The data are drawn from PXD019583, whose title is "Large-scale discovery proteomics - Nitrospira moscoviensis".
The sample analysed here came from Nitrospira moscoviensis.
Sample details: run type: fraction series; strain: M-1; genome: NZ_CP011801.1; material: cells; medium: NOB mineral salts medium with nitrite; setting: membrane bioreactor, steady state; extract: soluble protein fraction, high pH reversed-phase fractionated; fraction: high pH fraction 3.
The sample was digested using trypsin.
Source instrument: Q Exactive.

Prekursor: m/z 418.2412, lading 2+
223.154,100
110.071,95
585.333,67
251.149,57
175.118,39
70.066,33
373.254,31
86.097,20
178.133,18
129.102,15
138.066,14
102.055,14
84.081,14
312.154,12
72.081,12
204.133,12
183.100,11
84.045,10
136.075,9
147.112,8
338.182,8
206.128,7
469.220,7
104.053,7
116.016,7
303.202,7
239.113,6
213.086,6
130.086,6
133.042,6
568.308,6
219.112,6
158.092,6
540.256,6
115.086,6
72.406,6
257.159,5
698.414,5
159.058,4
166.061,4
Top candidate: HLPDVVR
Reliability: highly likely, 95%
Theoretical neutral mass: 834.4712 Da
Precursor error: -4.0 ppm
Matched intensity: 69%
Backbone bonds with an ion: 4 of 6
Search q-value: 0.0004
From protein: Putative Response regulator, CheY like (Modular protein) (NITMOv2_2469, A0A0K2GE55)
Protein's organism: Nitrospira moscoviensis
Order not shown by the fragments: P3-D4
Annotated peaks: 70.066 imm(P), 72.081 imm(V), 86.097 imm(L/I), 110.071 imm(H), 158.092 y1-NH3, 175.118 y1, 213.086 int(PD), 223.154 a2, 251.149 b2, 257.159 y2-NH3, 312.154 int(PDV), 373.254 y3, 568.308 y5-NH3, 585.333 y5, 698.414 y6